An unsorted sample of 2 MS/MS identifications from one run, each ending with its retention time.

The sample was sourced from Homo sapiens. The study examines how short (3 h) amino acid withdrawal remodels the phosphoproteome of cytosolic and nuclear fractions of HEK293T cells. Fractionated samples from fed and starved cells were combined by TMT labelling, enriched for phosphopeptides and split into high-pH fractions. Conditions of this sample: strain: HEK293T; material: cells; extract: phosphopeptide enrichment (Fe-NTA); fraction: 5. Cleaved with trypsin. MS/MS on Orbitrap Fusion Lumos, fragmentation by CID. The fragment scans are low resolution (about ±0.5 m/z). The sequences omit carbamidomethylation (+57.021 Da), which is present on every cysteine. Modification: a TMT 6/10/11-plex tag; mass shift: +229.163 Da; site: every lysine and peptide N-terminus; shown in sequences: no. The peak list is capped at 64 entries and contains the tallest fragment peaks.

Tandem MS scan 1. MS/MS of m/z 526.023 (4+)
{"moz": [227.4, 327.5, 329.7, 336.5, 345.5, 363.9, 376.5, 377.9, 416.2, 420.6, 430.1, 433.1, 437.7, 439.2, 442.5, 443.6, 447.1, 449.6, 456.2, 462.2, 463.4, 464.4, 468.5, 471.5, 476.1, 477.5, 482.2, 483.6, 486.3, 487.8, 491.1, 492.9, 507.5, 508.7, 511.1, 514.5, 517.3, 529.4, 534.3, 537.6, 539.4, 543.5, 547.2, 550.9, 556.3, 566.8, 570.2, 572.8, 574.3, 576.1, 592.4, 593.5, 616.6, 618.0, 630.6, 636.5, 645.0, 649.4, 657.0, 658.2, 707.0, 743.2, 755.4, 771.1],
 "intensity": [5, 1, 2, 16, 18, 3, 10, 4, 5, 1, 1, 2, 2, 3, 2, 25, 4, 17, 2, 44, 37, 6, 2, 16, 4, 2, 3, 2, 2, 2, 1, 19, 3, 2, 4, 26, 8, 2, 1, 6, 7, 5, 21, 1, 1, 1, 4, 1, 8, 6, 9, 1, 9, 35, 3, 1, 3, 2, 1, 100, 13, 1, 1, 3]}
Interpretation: VSLEPHQGPGT(+79.97)PESK, very strong, 98%
Peak identities:
- y4(2+), 345.5
- y1, 376.5
- b2, 416.2
- y10(3+) or y11-98(3+), 449.6
- b8(2+), 539.4
- y3-18, 574.3
- y3, 592.4
- y3 isotope, 593.5
- b10(2+), 616.6
- b11-98(2+) or b4, 658.2
- b11(2+), 707.0
- b13-98(2+), 771.1
Elution time: 31.5 minutes

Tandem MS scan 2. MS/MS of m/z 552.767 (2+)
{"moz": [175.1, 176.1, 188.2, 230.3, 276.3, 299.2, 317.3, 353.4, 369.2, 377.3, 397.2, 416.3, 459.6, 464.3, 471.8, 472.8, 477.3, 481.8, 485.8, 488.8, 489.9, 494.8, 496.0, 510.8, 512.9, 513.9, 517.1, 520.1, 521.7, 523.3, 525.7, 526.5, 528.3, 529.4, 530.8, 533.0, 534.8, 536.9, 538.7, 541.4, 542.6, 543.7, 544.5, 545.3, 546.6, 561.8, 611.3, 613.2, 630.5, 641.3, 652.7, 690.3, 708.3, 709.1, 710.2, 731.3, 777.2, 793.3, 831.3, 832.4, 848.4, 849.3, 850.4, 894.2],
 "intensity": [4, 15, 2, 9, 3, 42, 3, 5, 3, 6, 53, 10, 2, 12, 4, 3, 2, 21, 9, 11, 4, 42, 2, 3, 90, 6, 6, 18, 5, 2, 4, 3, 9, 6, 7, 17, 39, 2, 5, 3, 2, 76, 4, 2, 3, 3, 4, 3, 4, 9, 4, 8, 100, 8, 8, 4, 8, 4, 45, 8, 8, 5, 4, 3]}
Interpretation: S(+79.97)PFSTTR, very strong, 99%
Peak identities:
- y1, 175.1
- y2, 276.3
- a1, 369.2
- y3, 377.3
- b1, 397.2
- y4, 464.3
- p-18(2+), 543.7
- y5, 611.3
- b4-98, 630.5
- b3, 641.3
- y6-18, 690.3
- y6, 708.3
- y6 isotope, 709.1
- b5-98, 731.3
Elution time: 12.5 minutes